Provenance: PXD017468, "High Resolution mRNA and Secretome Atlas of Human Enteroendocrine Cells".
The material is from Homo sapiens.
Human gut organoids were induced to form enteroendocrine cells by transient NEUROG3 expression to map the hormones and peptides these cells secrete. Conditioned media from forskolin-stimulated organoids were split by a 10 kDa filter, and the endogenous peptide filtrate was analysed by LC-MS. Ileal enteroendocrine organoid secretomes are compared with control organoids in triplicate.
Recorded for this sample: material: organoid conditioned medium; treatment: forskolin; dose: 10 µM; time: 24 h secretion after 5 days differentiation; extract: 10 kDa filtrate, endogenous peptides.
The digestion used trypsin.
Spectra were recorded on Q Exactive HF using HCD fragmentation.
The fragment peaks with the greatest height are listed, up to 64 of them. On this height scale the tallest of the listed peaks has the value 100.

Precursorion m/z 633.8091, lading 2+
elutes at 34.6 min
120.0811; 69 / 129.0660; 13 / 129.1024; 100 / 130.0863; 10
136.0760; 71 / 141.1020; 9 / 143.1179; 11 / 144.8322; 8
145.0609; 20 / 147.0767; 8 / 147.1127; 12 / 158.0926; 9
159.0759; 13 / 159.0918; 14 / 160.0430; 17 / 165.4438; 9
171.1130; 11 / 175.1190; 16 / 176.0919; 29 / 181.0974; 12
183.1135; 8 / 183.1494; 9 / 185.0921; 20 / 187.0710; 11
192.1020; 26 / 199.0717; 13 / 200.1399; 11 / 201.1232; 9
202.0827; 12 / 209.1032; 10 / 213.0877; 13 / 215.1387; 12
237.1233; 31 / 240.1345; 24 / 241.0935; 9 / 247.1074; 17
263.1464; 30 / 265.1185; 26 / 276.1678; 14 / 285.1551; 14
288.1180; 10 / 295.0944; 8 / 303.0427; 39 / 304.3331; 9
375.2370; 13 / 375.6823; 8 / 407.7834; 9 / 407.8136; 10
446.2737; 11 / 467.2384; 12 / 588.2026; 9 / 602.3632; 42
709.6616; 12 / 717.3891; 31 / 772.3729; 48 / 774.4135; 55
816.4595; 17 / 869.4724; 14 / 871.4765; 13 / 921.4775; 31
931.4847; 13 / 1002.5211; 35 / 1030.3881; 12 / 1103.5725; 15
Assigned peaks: 175.1190 = y1; 276.1678 = y2; 375.2370 = y3; 602.3632 = y5; 717.3891 = y6; 774.4135 = y7; 921.4775 = y8; 145.0609 = b2; 202.0827 = b3; 158.0926 = y1-NH3; 241.0935 = b4-H2O; 120.0811 = immonium F
Best hit: SGGGSFGDNLVTR (99%)
Calculated monoisotopic mass: 1265.6000 Da | Precursor mass error: +2.9 ppm | Bond coverage: 9 of 12 | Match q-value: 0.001 | Cleavage: one end was not made by the enzyme | Order not fixed by the main ion series: S1-G2, G4-S5, N9-L10